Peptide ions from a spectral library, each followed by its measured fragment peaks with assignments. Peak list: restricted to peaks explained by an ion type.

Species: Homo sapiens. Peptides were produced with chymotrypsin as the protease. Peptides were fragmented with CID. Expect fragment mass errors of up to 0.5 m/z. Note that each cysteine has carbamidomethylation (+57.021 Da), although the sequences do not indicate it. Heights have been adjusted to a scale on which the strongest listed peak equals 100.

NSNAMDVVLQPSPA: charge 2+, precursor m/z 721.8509
371.3:38% <y4>;
372.3:10% <y4 M+1>;
481.1:12% <y5-18>;
499.2:36% <y5>;
518.2:11% <b5>;
612.4:44% <y6>;
613.4:7% <y6 M+1>;
633.3:8% <b6>;
711.4:100% <y7>;
712.5:33% <y7 M+1>;
732.4:15% <b7>;
810.4:9% <y8>;
814.3:25% <b8-17>;
831.4:48% <b8>;
832.4:9% <b8 M+1>;
925.5:11% <y9>;
927.4:14% <b9-17>;
944.4:62% <b9>;
945.5:9% <b9 M+1>;
1056.5:7% <y10>;
1072.5:73% <b10>;
1073.5:13% <b10 M+1>;
1256.6:17% <b12>
Match confidence: 99%

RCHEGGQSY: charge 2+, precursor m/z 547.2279
413.3:38% <b7(2+)>;
454.2:12% <b3 or y4>;
456.8:51% <b8(2+)>;
494.2:5% <y5-17>;
511.3:14% <y5>;
538.6:100% <p-18(2+)>;
583.3:9% <b4>;
697.4:7% <b6>;
825.4:10% <b7>
Match confidence: 98%